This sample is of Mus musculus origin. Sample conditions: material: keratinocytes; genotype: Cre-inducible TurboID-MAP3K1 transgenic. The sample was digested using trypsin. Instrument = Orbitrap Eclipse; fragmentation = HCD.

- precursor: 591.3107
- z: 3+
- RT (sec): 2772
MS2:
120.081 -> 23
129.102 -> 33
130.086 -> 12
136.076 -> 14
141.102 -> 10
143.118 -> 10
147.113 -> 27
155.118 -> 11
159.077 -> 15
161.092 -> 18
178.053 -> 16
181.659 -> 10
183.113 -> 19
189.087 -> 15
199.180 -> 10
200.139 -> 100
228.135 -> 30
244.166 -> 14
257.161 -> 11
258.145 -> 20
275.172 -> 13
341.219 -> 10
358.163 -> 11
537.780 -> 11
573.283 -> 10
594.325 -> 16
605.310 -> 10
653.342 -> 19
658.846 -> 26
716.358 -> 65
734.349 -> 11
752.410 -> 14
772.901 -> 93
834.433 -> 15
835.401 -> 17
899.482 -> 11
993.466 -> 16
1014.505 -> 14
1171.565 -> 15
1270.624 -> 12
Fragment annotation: 147.11 -> y1 +K | 275.17 -> y2 +Q | 537.78 -> y9^2+ | 594.33 -> y10^2+ +L | 658.85 -> y11^2+ +E | 716.36 -> y12^2+ +D | 772.90 -> y13^2+ +L | 228.14 -> b2 +NL | 341.22 -> b3 +L | 129.10 -> y1-18 | 130.09 -> y1-17 | 257.16 -> y2-18 | 258.15 -> y2-17 | 200.14 -> a2 | 159.08 -> internal AS | 358.16 -> internal LDE
Best candidate: NLLDELASREQEVQK
Estimated probability: 99%
Mods: none
Calculated mass: 1770.9112 Da
Precursor mass error: -0.5 ppm
Explained intensity: 60%
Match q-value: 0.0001
From protein: Periplakin (Ppl, Q9R269)
Position in protein: 770-784
Organism: Mus musculus
Apparently also in the isolation window: APDFVFYAPR/2 at m/z 591.80, with 653.34 -> y5 | 752.41 -> y6 | 899.48 -> y7 | 1014.51 -> y8